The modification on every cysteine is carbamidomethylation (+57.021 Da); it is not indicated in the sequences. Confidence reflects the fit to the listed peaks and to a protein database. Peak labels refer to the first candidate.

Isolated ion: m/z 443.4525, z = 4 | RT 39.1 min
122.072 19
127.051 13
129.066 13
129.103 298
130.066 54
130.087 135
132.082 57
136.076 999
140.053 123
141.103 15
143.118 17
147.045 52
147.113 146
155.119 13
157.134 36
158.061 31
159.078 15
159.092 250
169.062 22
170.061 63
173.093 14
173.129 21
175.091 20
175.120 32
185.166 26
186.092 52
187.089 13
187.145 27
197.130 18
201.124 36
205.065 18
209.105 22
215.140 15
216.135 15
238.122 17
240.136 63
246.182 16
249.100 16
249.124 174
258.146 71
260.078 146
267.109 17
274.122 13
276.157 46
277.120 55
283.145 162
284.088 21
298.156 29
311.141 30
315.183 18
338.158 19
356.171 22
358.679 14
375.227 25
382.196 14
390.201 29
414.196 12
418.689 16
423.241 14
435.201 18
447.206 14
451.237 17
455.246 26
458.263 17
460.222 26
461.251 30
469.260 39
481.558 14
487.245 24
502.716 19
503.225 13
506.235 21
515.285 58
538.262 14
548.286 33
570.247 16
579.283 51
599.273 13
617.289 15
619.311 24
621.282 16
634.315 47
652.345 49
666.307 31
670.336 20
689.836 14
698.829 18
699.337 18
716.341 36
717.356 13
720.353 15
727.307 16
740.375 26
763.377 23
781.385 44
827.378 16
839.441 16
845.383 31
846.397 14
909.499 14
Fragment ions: y1 +K 147.113, y2 +E 276.157, y3 +V 375.227, y5 +GM(ox) 579.283, y6 +H 716.341, y6^2 358.679, y7 +E 845.383, y8^2 +K 487.245, y11^2 +GDW 666.307, b2 +YF 311.141, y1-H2O 129.103, y1-NH3 130.087, y2-H2O 258.146, y2-NH3^2 130.066, y4-CH4SO 458.263, y5-CH4SO 515.285, y6-CH4SO 652.345, y7-CH4SO 781.385, y7-H2O 827.378, y7-H2O^2 414.196, y8-CH4SO^2 455.246, y11-CH4SO^2 634.315, a2 283.145, internal-GM(ox) 205.065, internal-EH-H2O 249.100, internal-FE-CO 249.124, internal-EH 267.109, internal-FE 277.120, internal-WK 315.183, immonium Y 136.076, immonium W 159.092
Interpretation: YFEGDWKEHGM(ox)VEK
Assignment confidence: 99%
PTMs: oxidation on M11
Intensity explained: 63%
Backbone bonds with an ion: 9 of 13
Protein's organism: Kuenenia stuttgartiensis

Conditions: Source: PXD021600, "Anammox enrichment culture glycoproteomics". Species listed for the study: Candidatus Kuenenia stuttgartensis and Candidatus Brocadia sapporoensis. Sample details: material: enrichment culture biomass. For digestion, trypsin was used. Spectra were recorded on Q Exactive using HCD fragmentation.